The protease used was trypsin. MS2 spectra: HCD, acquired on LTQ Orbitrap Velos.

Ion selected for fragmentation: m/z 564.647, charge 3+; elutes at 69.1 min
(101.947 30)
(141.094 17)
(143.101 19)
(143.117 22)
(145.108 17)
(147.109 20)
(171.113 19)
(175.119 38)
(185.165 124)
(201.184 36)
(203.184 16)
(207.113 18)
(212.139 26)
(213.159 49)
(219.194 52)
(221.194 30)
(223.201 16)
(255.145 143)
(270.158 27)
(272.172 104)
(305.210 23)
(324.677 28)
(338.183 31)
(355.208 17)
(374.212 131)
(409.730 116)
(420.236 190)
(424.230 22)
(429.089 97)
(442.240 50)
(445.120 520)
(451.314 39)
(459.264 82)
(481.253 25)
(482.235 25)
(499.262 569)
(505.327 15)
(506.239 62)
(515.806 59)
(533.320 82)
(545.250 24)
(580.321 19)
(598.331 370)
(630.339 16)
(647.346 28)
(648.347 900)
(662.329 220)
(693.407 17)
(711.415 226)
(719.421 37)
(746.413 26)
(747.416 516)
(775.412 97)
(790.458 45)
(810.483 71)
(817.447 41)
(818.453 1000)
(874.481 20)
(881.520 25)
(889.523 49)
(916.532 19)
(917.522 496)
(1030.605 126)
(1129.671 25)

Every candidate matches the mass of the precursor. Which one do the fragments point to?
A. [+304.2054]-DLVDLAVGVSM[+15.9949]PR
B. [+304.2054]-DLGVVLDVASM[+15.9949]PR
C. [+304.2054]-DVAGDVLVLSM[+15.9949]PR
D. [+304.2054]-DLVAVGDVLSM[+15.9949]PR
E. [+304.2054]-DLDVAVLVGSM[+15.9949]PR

E - [+304.2054]-DLDVAVLVGSM[+15.9949]PR.

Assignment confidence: almost certain
Peak identities:
int(VA-28)	143.117
int(VA)	171.113
y1	175.119
int(VL-28)	185.165
int(VL)	213.159
y2-17	255.145
y2	272.172
whole tag	305.210
y3-64	355.208
b1	420.236
y4-64	442.240
y5-64	499.262
a2	505.327
y4	506.239
b2	533.320
y5-18	545.250
y6-64	598.331
b3-18	630.339
b3	648.347
y6	662.329
y7-64	711.415
a4	719.421
b4	747.416
y7	775.412
a5	790.458
y8-64	810.483
b5	818.453
y8	874.481
y9-64	881.520
a6	889.523
b6	917.522
b7	1030.605
b8	1129.671